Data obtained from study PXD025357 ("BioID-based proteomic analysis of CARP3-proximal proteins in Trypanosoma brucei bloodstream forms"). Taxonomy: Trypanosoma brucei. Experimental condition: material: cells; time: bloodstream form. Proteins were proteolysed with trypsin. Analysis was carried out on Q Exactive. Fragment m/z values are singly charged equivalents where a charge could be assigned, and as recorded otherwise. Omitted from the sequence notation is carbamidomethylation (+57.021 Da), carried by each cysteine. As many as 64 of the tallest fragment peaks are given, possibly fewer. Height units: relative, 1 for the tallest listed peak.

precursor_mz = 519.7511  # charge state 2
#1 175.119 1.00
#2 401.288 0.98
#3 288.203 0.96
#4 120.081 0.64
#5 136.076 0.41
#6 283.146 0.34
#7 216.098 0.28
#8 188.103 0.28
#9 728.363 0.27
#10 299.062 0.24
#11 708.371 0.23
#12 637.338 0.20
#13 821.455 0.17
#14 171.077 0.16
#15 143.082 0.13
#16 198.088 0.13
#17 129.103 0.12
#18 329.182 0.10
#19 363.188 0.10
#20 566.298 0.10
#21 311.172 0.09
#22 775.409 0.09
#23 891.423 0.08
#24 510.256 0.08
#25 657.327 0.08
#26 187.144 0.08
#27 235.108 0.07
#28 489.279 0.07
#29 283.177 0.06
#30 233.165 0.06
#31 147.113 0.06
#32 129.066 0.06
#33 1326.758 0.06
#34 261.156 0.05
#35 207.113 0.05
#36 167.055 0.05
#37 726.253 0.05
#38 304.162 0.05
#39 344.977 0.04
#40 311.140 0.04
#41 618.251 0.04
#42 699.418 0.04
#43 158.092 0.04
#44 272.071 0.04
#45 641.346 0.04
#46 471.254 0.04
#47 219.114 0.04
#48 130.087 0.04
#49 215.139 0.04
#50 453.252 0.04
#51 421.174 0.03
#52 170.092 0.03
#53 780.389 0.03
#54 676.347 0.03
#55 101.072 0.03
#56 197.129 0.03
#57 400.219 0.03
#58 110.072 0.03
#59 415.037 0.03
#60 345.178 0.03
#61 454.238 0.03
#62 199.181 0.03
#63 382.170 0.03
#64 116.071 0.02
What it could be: {"FYAFFSEK": "secure"}
Modifications: none | Chemical formula: C53H67N9O13 | Monoisotopic mass: 1037.4858 Da | Matched intensity: 26% | Bonds covered: 6 of 7 | Source protein: EF-hand domain-containing family member C2 (Tb05.26K5.190, Q57ZX1) | Position in protein: 110-117
Peak annotations:
- y1+, 147.11
- y3+, 363.19
- y4+, 510.26
- y5+, 657.33
- y6+, 728.36
- y7+, 891.42
- b2+, 311.14
- y1-H2O+, 129.10
- y1-NH3+, 130.09
- y3-H2O+, 345.18
- a2+, 283.15
- immonium F, 120.08
- immonium Y, 136.08